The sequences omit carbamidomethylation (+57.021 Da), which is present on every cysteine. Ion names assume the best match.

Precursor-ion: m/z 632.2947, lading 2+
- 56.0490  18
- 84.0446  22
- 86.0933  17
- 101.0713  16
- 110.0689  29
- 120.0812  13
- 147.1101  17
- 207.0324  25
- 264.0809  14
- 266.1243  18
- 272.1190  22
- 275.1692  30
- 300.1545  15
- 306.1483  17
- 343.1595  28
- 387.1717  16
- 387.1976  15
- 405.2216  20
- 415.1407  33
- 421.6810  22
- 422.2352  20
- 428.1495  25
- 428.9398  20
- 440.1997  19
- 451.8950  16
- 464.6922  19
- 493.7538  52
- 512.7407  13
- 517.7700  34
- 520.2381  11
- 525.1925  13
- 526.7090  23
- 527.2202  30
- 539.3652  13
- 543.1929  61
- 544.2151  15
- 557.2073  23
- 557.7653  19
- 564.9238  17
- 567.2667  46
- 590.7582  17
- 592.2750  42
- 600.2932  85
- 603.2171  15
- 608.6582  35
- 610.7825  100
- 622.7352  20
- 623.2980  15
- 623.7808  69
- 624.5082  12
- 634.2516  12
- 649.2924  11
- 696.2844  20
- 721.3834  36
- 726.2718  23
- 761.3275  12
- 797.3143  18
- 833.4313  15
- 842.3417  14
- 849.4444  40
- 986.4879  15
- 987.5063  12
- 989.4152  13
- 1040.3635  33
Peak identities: [(600.2932, "precursor-64(2+)"), (623.7808, "precursor-17(2+)"), (543.1929, "b4"), (493.7538, "y8(2+)"), (567.2667, "y9(2+)"), (849.4444, "y7"), (721.3834, "y6"), (415.1407, "b3"), (275.1692, "y2"), (110.0689, "H immonium"), (421.6810, "b7(2+)"), (84.0446, "E-18 immonium"), (696.2844, "b6-17"), (422.2352, "y3"), (147.1101, "y1"), (86.0933, "L/I immonium"), (101.0713, "Q immonium"), (623.2980, "precursor-18(2+)"), (986.4879, "y8"), (300.1545, "int. GIE"), (842.3417, "b7"), (120.0812, "F immonium"), (525.1925, "b4-18"), (989.4152, "b8")]
Sequence: [Carbamyl]-SM[Oxidation]HQGIEFQK (fairly high, 85%) or other (very low, 15%)
Mods: carbamylation on the N-terminus and oxidation on M2
Precursor error: +2.7 ppm
Cleavages seen: 7 of 9
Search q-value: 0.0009
Protein match: PHA granule-associated protein PhaP (phaP, I3R9Z2)
Protein positions: 25-34
Residues the ladder does not order: G5-E7

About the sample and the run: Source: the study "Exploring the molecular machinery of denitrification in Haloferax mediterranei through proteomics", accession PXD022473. The sample was obtained from Haloferax mediterranei ATCC 33500. Sample details: strain: R-4 (ATCC 33500); material: membrane fraction (detergent micelles); genotype: wild type; treatment: anaerobic with 50 mM nitrate (denitrifying); time: 6 days anaerobic incubation; medium: 20% salt water with 0.5% yeast extract; extract: Triton X-100 solubilised membrane proteins; method: reversed-phase peptide LC, positive ESI QTOF, Auto MS/MS. Enzyme used for proteolysis: trypsin. Fragmented using CID.